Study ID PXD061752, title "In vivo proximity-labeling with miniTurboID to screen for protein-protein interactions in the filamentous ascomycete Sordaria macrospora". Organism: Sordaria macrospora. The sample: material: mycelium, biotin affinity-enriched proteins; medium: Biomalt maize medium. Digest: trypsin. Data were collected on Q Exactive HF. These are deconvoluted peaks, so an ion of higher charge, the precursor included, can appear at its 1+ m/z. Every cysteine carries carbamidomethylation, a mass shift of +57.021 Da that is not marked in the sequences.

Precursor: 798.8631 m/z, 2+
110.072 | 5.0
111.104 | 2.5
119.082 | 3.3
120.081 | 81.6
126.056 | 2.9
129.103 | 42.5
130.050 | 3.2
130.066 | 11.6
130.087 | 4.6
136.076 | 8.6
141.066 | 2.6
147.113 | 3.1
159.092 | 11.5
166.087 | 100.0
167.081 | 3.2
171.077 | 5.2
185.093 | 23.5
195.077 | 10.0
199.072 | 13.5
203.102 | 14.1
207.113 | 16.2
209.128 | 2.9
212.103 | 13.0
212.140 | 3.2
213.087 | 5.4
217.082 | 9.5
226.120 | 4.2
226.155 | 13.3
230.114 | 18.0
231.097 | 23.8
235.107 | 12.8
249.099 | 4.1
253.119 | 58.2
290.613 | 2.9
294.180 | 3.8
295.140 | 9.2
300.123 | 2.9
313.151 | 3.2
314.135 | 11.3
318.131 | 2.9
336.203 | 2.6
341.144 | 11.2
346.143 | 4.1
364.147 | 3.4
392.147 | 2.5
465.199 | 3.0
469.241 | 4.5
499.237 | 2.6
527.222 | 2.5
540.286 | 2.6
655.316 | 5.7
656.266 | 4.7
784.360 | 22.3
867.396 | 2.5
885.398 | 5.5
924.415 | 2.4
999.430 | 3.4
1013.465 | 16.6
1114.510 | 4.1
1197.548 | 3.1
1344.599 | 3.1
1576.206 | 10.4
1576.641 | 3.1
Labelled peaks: y1+ at 166.087 | y2+ at 253.119 | b2+ at 226.155 | b4+ at 469.241 | b5+ at 655.316 | b6+ at 784.360 | b7+ at 885.398 | b8+ at 1013.465 | b9+ at 1114.510 | b11+ at 1344.599 | y2-H2O+ at 235.107 | y3-H2O+ at 364.147 | y4-H2O+ at 465.199 | b2-NH3+ at 209.128 | b3-H2O+ at 336.203 | b7-H2O+ at 867.396 | b10-H2O+ at 1197.548 | internal TT-H2O at 185.093 | internal ES-H2O at 199.072 | internal TT at 203.102 | internal TQ-H2O at 212.103 | internal ET-H2O at 213.087 | internal ES at 217.082 | internal PQ at 226.120 | internal TQ at 230.114 | internal ET at 231.097 | internal TES at 318.131 | internal PQD at 341.144 | internal PQDW at 527.222 | internal PQDWE at 656.266 | imm. F at 120.081 | imm. W at 159.092
Assignment: KPQDWETQTTESF
Probability: 99%
Modifications: none; Calculated monoisotopic mass: 1595.7104 Da; Bond coverage: 9 of 12; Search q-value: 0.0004; Source protein: Minor extracellular protease vpr (SMACR_06677, A0A8S8ZWB8); Residues: 848-860; Protein's organism: Sordaria macrospora; Neutral mass: 1595.712 Da; Cleavage: one end was not made by the enzyme; Residues whose order the peaks leave open: K1-P2, Q3-D4, T10-E11